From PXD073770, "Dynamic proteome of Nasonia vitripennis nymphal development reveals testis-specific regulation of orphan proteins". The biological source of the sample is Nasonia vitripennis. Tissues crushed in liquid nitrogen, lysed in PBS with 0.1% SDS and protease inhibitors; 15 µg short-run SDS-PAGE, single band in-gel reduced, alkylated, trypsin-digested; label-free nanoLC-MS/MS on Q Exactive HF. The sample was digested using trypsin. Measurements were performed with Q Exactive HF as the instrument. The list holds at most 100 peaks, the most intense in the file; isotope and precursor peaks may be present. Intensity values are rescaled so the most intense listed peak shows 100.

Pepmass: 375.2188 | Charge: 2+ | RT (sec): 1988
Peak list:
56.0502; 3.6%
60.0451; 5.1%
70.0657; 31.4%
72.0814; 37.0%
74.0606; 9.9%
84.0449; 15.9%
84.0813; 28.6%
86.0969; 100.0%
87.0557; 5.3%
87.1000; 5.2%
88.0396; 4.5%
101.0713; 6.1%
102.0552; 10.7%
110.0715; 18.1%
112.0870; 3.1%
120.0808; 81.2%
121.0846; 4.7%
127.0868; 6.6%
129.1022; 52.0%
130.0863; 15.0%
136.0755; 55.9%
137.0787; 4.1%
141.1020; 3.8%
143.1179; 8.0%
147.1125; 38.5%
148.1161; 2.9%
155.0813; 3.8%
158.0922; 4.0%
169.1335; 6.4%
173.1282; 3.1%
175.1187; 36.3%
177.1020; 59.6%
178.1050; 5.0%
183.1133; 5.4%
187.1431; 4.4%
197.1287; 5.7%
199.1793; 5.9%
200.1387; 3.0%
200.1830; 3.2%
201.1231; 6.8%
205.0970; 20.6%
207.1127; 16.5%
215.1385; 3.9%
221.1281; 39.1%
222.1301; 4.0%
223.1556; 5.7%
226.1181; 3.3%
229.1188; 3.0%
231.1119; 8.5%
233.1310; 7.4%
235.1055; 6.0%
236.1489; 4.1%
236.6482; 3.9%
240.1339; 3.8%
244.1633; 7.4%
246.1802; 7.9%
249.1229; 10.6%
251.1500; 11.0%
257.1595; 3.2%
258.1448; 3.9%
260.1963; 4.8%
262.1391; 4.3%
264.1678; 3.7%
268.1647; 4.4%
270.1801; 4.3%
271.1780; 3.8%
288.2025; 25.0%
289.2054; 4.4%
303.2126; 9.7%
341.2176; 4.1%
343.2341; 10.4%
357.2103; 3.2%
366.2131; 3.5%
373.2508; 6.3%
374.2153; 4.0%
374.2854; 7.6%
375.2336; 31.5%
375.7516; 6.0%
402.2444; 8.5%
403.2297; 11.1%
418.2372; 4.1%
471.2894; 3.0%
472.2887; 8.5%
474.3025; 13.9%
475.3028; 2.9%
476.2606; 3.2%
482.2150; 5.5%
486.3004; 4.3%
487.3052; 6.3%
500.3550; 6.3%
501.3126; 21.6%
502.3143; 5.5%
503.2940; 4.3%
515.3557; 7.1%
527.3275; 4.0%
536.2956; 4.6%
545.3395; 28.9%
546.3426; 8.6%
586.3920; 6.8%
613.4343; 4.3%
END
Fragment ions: imm. V at 72.0814; imm. T at 74.0606; imm. R-NH3 at 112.0870; imm. F at 120.0808; imm. F M+1 at 121.0846; y1-NH3 at 158.0922; y1 at 175.1187; a2 at 177.1020; a2 M+1 at 178.1050; b2 at 205.0970; y2-NH3 at 257.1595; y5-H2O 2+ at 264.1678; precursor-H2O 2+ at 366.2131; y3 at 373.2508; y4 at 474.3025; y4 M+1 at 475.3028; y5-H2O at 527.3275; y5 at 545.3395; y5 M+1 at 546.3426
What it could be:
#1 GFATVVR (99%)
Mods: none
Calculated monoisotopic mass: 748.4232 Da
Neutral mass: 748.423 Da
Residues the ladder does not order: G1-F2